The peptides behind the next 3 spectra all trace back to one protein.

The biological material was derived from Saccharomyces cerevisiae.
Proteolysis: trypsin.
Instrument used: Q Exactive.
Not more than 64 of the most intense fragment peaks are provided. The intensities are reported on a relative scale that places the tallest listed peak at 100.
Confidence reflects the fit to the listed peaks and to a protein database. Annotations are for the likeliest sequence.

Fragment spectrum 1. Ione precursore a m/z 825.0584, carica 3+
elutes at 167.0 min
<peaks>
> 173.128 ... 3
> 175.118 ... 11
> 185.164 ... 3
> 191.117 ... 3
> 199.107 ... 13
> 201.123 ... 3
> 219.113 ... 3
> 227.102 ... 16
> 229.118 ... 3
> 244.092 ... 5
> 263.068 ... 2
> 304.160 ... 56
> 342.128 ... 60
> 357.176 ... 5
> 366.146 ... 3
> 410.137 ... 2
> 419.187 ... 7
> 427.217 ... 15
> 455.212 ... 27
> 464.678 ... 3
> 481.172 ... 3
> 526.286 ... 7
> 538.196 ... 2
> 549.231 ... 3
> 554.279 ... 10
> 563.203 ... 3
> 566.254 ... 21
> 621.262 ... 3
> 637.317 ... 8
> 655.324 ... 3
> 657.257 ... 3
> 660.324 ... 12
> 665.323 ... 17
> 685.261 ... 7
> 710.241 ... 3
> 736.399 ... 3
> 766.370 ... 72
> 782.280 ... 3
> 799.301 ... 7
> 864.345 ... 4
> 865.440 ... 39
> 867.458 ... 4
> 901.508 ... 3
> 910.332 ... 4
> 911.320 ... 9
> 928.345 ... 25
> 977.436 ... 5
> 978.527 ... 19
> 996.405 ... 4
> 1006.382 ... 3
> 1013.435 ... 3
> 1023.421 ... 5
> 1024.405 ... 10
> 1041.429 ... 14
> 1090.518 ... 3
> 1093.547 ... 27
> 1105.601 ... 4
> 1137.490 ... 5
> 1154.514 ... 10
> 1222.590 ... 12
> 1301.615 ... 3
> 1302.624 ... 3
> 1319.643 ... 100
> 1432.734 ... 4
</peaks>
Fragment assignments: 173.128: VT-CO internal; 175.118: y1+; 191.117: a2+; 199.107: PE-CO internal; 201.123: VT internal; 219.113: b2+; 227.102: PE internal; 229.118: DL internal; 244.092: NE internal; 263.068: M[+15.9949]D internal; 304.160: y2+; 342.128: PED internal; 357.176: NEL internal; 366.146: b3+; 410.137: FM[+15.9949]D internal; 419.187: y3+; 455.212: IPED internal; 481.172: b4+; 538.196: b5+; 549.231: y4-NH3+; 554.279: PEDLV internal; 566.254: y4+; 621.262: b6-CH4SO+; 655.324: PEDLVT internal; 660.324: y11++; 665.323: y5+; 685.261: b6+; 766.370: y6+; 782.280: b7-NH3+; 799.301: b7+; 864.345: b8-CH4SO+; 865.440: y7+; 910.332: b8-H2O+; 911.320: b8-NH3+; 928.345: b8+; 977.436: b9-CH4SO+; 978.527: y8+; 1013.435: a9+; 1023.421: b9-H2O+; 1024.405: b9-NH3+; 1041.429: b9+; 1090.518: b10-CH4SO+; 1093.547: y9+; 1137.490: b10-NH3+; 1154.514: b10+; 1222.590: y10+; 1302.624: y11-NH3+; 1319.643: y11+; 1432.734: y12+
Possible identities:
- AFM[+15.9949]DGFNELIPEDLVTVFDER (near certain)

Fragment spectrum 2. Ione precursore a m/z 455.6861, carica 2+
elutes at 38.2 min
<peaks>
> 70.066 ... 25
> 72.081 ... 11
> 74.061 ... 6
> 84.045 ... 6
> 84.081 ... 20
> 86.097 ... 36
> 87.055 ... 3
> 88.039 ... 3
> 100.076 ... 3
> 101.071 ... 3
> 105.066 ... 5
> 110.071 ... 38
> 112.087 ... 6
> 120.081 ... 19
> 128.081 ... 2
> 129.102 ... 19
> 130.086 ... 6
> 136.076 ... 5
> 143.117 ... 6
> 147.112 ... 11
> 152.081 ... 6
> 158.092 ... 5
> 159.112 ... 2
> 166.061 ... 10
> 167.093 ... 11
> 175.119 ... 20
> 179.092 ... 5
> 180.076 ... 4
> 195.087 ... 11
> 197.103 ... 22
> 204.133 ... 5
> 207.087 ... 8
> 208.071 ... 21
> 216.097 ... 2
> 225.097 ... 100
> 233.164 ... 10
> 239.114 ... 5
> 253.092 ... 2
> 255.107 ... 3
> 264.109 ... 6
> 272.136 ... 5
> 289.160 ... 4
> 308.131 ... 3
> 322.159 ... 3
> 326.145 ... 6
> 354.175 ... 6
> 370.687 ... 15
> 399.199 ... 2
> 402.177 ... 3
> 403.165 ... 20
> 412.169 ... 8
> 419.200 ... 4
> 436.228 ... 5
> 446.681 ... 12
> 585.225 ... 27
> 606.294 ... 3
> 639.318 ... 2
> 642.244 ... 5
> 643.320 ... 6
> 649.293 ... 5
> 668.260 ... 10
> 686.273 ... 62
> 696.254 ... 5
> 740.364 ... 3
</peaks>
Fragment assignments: 74.061: T immonium; 87.055: N immonium; 110.071: H immonium; 112.087: R-NH3 immonium; 120.081: F immonium; 158.092: y1-NH3+; 175.119: y1+; 197.103: a2+; 207.087: b2-H2O+; 225.097: b2+; 239.114: HT internal; 272.136: y2-NH3+; 289.160: y2+; 308.131: b3-H2O+; 326.145: b3+; 403.165: y6-H2O++; 412.169: y6++; 419.200: y3-NH3+; 436.228: y3+; 446.681: p-H2O++; 585.225: y4+; 668.260: y5-H2O+; 686.273: y5+
Possible identities:
- SHTC[+45.9877]FNR (near certain)

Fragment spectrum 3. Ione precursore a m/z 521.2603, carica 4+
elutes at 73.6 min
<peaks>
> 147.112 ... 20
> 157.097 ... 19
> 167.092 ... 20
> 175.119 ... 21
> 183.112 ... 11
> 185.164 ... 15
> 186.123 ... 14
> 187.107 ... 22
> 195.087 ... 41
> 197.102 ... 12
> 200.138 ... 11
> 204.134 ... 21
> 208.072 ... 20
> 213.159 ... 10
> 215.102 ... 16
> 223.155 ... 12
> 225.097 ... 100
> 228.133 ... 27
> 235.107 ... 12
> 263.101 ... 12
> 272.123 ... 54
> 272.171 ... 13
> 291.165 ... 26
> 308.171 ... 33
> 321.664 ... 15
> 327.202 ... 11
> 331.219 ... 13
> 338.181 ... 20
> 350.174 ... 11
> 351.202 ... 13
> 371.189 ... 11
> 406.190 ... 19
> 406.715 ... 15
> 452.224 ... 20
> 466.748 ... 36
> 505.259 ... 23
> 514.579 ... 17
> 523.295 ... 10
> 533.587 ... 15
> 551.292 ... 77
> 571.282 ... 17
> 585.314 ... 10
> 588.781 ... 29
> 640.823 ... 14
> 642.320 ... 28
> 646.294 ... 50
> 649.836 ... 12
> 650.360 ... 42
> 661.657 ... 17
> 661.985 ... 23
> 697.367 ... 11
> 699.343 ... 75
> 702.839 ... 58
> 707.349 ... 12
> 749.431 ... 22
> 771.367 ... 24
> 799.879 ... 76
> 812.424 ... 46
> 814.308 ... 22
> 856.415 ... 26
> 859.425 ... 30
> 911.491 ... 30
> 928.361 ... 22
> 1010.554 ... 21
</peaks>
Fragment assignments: 157.097: b2+; 175.119: y1+; 272.123: b3+; 272.171: y2+; 308.171: LGH internal; 371.189: b4+; 466.748: y9++; 514.579: y14+++; 533.587: y15+++; 571.282: y16+++; 588.781: y11++; 646.294: y12++; 661.657: y19+++; 661.985: y19+++ isotope; 702.839: y13++; 771.367: y14++; 799.879: y15++; 856.415: y16++
Possible identities:
- VGDVLGHLDEDTATSSGRPR (near certain)

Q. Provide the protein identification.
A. E3 ubiquitin-protein ligase RSP5 (RSP5, P39940).

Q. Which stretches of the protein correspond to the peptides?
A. VGDVLGHLDEDTATSSGRPR (91-110), AFMDGFNELIPEDLVTVFDER (662-682), SHTCFNR (774-780).

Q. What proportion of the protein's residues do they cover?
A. The peptides include 48 of the 809 residues of the protein (6%).